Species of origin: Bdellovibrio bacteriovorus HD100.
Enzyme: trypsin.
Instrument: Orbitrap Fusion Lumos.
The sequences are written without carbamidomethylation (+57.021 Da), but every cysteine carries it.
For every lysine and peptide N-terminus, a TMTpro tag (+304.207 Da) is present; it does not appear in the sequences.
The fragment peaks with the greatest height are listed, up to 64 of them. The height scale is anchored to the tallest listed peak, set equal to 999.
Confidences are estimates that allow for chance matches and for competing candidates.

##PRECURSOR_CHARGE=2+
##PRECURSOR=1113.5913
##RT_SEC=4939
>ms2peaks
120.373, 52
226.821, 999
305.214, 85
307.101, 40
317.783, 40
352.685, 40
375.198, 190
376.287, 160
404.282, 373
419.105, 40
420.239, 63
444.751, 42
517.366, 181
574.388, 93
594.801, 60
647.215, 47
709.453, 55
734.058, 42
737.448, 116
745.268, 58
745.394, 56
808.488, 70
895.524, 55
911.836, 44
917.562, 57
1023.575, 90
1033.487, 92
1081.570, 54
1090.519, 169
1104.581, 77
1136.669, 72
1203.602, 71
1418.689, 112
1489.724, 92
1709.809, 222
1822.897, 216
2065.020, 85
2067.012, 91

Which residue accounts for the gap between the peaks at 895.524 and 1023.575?
Difference 128.051, in line with glutamine (Q) (residue mass 128.059).

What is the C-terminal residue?
R (arginine).

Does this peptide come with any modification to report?
No, nothing to report.

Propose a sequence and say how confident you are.
VIGYASQIGPMTLTDAER - 99%

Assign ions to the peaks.
  404.282 b1
  1709.809 y16
  1822.897 y17
  375.198 y3
  517.366 b2
  1090.519 y10
  376.287 a1
  737.448 b4
  1418.689 y13
  574.388 b3
  1033.487 y9
  1489.724 y14
  1023.575 b7
  305.214 tag ion
  1104.581 precursor-H2O++
  1136.669 b8
  1203.602 y11
  808.488 b5
  895.524 b6
  709.453 a4